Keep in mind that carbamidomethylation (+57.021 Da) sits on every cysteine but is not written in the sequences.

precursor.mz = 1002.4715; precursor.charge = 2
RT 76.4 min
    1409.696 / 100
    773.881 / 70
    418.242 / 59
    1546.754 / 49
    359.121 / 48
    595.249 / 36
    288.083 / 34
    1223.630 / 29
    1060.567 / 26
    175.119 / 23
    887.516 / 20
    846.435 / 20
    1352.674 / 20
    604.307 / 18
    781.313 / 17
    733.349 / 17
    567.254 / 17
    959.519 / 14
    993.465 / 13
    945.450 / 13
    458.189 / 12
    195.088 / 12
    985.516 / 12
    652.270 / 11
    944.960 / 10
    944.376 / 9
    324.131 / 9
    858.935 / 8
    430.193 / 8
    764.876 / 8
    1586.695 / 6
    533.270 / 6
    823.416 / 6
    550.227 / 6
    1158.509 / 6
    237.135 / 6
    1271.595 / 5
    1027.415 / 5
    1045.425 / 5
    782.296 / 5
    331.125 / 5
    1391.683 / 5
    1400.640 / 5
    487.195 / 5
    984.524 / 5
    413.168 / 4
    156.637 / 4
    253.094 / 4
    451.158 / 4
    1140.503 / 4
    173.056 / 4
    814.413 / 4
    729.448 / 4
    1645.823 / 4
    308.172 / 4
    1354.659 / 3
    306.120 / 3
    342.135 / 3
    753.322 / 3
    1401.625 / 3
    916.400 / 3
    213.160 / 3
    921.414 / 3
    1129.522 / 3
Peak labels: y1 (175.12); y4 (418.24); y5 (533.27); y6 (604.31); y7 (733.35); y8 (846.44); y9 (959.52); y10 (1060.57); y11 (1223.63); y12 (1352.67); y13 (1409.70); y14 (1546.75); y14^2+ (773.88); y15 (1645.82); y15^2+ (823.42); y16^2+ (858.94); y18^2+ (944.96); b2 (173.06); b3 (288.08); b4 (359.12); b5 (458.19); b6 (595.25); b7 (652.27); b8 (781.31); b9 (944.38); b10 (1045.43); b11 (1158.51); b12 (1271.60); b13 (1400.64); b15 (1586.70); y13-H2O (1391.68); y14-H2O^2+ (764.88); y15-H2O^2+ (814.41); b10-H2O (1027.42); b11-H2O (1140.50); a4 (331.13); a5 (430.19); a6 (567.25); a8 (753.32); precursor-H2O^2+ (993.47); int HG (195.09); int VH (237.14); int HGE-H2O (306.12); int AVH (308.17); int HGE (324.13); int HGEY (487.20)
Proposed peptide: DGDAVHGEYTLLEADGSVR [almost certain, 99%]
Modified residues: none
Calculated mass: 2002.9232 Da
Precursor mass error: +2.6 ppm
Matched intensity: 88%
Cleavages seen: 16 of 18
Order not shown by the fragments: G16-V18

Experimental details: Sample species: Bombyx mori. enzyme=trypsin. Instrument and fragmentation method: Orbitrap Exploris 480, HCD.